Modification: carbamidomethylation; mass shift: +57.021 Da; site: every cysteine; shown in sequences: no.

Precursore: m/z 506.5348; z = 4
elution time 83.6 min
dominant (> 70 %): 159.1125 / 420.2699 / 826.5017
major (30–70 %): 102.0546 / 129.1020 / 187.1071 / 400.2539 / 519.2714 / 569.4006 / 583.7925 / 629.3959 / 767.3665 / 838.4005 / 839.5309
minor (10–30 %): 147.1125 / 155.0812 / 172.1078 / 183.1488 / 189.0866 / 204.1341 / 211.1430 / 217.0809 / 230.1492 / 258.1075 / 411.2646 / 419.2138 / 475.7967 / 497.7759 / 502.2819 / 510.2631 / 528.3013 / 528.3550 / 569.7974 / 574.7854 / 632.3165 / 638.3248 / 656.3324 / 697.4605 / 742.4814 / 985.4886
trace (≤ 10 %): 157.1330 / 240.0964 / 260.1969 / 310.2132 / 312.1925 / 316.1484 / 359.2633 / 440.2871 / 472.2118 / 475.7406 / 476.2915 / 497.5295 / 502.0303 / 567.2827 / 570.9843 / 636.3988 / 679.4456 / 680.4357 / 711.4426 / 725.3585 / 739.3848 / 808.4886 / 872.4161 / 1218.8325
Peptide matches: {"QALDRAEALSEPLTKPVGK": "99%"}
Modifications: none
Molecular formula: C88H151N25O29
Monoisotopic mass: 2022.1110 Da
Mass error: -0.4 ppm
Share of listed intensity explained: 62%
Source protein: Calpain-7 (CAPN7, Q9Y6W3)
Species: Homo sapiens
Observed mass: 2022.110 Da
Order not fixed by the main ion series: Q1-L3, D4-L9, S10-E11, P16-V17
Peaks accounted for:
E immonium: 102.0546
y1-H2O: 129.1020
y1: 147.1125
a2: 172.1078
int(PL-CO): 183.1488
y2-NH3: 187.1071
int(SE-CO): 189.0866
y2: 204.1341
int(PL): 211.1430
int(SE): 217.0809
int(TK): 230.1492
int(PLT): 312.1925
y4: 400.2539
y8-H2O^2+: 411.2646
b8-H2O^2+: 419.2138
y8^2+: 420.2699
int(PLTK): 440.2871
int(DRAE): 472.2118
parent-H2O^4+: 502.0303
parent-NH3^4+: 502.2819
b10-H2O^2+: 519.2714
y10^2+: 528.3013
y5: 528.3550
b5-NH3: 567.2827
y16^3+: 570.9843
b11-H2O^2+: 583.7925
y6: 629.3959
b12-H2O^2+: 632.3165
b6-NH3: 638.3248
b14-H2O^2+: 739.3848
y7: 742.4814
b7-NH3: 767.3665
b8-NH3: 838.4005
y8: 839.5309

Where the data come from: Sample: Homo sapiens. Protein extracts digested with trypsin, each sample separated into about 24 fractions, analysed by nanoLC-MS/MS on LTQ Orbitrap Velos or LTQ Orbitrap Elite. Proteolysis: trypsin. These are HCD spectra.